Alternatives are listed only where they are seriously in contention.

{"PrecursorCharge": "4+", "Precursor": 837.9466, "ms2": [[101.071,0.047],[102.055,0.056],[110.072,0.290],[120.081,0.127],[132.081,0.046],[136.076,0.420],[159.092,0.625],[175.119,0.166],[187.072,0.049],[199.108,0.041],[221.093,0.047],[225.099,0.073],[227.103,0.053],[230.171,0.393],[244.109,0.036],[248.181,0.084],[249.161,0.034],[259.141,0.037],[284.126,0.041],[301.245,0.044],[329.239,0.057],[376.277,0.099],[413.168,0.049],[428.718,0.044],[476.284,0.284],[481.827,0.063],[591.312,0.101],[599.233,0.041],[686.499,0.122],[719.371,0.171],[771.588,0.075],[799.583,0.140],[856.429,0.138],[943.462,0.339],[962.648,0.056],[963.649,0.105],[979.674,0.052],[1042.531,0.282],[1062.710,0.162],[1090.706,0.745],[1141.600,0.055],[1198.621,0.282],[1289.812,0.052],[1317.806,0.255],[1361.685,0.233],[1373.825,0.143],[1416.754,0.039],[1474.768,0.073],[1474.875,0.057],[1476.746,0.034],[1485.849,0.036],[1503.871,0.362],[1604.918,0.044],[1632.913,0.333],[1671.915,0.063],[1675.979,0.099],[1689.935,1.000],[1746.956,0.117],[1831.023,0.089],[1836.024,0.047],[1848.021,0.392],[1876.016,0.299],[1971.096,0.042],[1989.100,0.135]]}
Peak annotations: 175.12 [y1 +R], 476.28 [y4 +SIT], 591.31 [y5 +D], 719.37 [y6 +Q], 856.43 [y7 +H], 428.72 [y7++], 943.46 [y8 +S], 1042.53 [y9 +V], 1141.60 [y10 +V], 1198.62 [y11 +G], 1361.69 [y12 +Y], 1474.77 [y13 +L], 329.24 [b1 +[+229.1629]-V], 686.50 [b2 +K[+229.1629]], 799.58 [b3 +I], 962.65 [b4 +Y], 481.83 [b4++], 1090.71 [b5 +Q], 1373.83 [b8 +PEG], 259.14 [y2-NH3], 1485.85 [b9-NH3], 1671.92 [b11-NH3], 301.25 [a1], 771.59 [a3], 1062.71 [a5], 187.07 [EG internal], 199.11 [PE-CO internal], 221.09 [YG internal], 225.10 [SH internal], 227.10 [PE internal], 244.11 [GW internal], 284.13 [PEG internal], 413.17 [PEGE internal], 599.23 [PEGEEG internal], 101.07 [immonium Q], 102.06 [immonium E], 110.07 [immonium H], 136.08 [immonium Y], 159.09 [immonium W], 230.17 [whole tag]
Peptide matches:
* [+229.1629]-VK[+229.1629]IYQPEGEEGWLYGVVSHQDSITR (0.99)
Modified residues: a TMT 6/10/11-plex tag on the N-terminus and a TMT 6/10/11-plex tag on K2; Error: +0.5 ppm; Protein match: Lysine-specific demethylase 3B (KDM3B, Q7LBC6); Position in protein: 203-227; Taxon: Homo sapiens; Order taken from the database: P6-G8, E9-W12, S22-T24

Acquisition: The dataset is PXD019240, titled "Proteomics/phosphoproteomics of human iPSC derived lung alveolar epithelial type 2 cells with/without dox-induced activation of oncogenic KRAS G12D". The sample is from Homo sapiens. The sample: strain: iPSC line with NKX2-1 GFP and SFTPC tdTomato reporters; material: iPSC-derived alveolar epithelial type 2 cells; genotype: doxycycline-inducible KRAS G12D in AAVS1; extract: whole proteome; tmt mix: doxycycline vs vehicle. The digesting enzyme was trypsin. Instrument for these spectra: Q Exactive HF-X. The software merged each recognised isotope cluster into one peak at charge 1.